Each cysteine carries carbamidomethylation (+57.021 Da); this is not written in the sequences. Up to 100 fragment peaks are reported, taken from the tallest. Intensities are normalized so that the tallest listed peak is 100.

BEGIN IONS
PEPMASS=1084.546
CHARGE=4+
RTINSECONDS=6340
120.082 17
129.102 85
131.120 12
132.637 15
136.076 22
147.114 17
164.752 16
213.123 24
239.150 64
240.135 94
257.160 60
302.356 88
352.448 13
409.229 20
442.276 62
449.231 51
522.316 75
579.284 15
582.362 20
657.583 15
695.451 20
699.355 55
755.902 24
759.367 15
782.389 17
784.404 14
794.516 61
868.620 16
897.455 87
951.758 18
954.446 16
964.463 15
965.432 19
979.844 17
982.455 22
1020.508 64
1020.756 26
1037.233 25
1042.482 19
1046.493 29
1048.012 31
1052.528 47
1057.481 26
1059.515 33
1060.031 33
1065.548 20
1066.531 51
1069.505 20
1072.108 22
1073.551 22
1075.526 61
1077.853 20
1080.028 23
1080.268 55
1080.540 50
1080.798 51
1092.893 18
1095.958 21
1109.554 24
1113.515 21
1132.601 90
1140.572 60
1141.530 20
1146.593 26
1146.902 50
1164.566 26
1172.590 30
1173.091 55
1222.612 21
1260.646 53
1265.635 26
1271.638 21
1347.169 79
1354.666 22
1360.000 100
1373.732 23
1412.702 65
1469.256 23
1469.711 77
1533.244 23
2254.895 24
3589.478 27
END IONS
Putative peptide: KQPFEDVTNPLQIMYSVSQGHRPVINEESLPYDIPHR picked at isotope +1
Probability correct: 0.90
Formula: C193H297N53O59S
Calculated monoisotopic mass: 4333.1590 Da
Intensity explained: 43%
Backbone bonds with an ion: 13 of 36
Observed mass: 4334.155 Da (M+1 peak)
Assigned peaks:
- 120.082: immonium F
- 136.076: immonium Y
- 213.123: y5^3
- 239.150: b2-H2O
- 240.135: b2-NH3
- 257.160: b2
- 409.229: y3
- 449.231: y7^2
- 522.316: y4
- 699.355: b12^2
- 755.902: b13^2
- 782.389: y6-H2O
- 897.455: y7
- 979.844: y25^3
- 1042.482: b9-NH3
- 1059.515: b9
- 1080.028: precursor-NH3^4
- 1080.540: y9-NH3
- 1146.593: b30^3
- 1172.590: y20^2
- 1173.091: y20^2+i
- 1265.635: y22^2
- 1271.638: b33^3
- 1347.169: y23^2
- 1360.000: y35^3
- 1412.702: y24^2
- 1469.256: y25^2
- 1469.711: y12
- 1533.244: y26^2

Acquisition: The sample derives from Homo sapiens. Sample conditions: material: cultured breast cancer cells; fraction: 01. The peptides come from proteins digested with trypsin. Peptide fragmentation: HCD.